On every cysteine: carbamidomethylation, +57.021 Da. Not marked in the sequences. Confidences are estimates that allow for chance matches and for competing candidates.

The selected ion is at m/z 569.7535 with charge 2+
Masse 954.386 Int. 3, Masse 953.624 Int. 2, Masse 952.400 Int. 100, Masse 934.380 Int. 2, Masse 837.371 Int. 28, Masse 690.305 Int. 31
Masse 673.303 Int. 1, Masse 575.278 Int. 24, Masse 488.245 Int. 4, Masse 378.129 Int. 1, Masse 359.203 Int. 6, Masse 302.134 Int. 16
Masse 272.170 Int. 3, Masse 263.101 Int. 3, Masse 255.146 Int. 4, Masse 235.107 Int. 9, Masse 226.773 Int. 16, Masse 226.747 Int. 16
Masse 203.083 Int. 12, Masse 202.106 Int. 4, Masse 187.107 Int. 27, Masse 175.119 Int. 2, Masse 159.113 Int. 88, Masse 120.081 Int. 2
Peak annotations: 175.119 y1; 272.170 y2; 359.203 y3; 488.245 y4; 575.278 y5; 690.305 y6; 837.371 y7; 952.400 y8; 187.107 b2; 302.134 b3; 255.146 y2-NH3; 934.380 y8-H2O; 159.113 a2; 235.107 int(DF-CO); 263.101 int(DF); 378.129 int(DFD); 120.081 imm. F
Likeliest peptide: SVDFDSESPR 99%
Molecular formula: C47H71N13O20 | Explained intensity: 87% | Cleavages seen: 8 of 9 | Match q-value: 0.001 | Measured neutral mass: 1137.492 Da

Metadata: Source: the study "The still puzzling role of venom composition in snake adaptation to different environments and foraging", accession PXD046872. Sample details: material: venom (pooled per species); extract: in-solution tryptic digest (FASP); setting: wild-caught, Amazon rainforest. Proteins were subjected to digestion with trypsin. Note that the instrument was Orbitrap Exploris 480.